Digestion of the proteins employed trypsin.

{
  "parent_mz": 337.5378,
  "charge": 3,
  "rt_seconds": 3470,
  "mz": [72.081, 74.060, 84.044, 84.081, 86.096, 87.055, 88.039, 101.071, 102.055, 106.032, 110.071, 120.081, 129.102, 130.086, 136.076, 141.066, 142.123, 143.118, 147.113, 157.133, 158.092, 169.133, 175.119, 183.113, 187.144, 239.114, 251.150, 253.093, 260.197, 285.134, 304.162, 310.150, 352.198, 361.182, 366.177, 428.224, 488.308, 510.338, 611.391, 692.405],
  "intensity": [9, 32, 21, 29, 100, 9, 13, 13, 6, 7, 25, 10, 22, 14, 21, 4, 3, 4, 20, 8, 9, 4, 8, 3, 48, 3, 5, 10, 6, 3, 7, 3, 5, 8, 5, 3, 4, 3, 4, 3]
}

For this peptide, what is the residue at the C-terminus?
Lysine, i.e. K.

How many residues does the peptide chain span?
It has 9 residues.

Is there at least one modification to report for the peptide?
No reportable modification.

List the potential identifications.
1) TLNATHLIK (0.99)

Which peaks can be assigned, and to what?
74.060	y1++
84.081	imm K-NH3
86.096	imm L/I
87.055	imm N
110.071	imm H
129.102	y1-H2O
130.086	y1-NH3
147.113	y1
187.144	y3++
239.114	int. TH
251.150	int. HL
260.197	y2
310.150	int. ATH
352.198	int. THL
510.338	y4
611.391	y5

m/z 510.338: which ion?
m/z 510.338 is y4: the last 4 residues (HLIK), charge 1+.

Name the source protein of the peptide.
UDP-glucose 4-epimerase (AM496_02940, A0ABD4B601, Helicobacter pylori), residues 201 to 209 (not unique: other genes encoding it, 12).

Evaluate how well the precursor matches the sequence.
The mass error is -0.5 ppm, as the calculated m/z is 337.5380.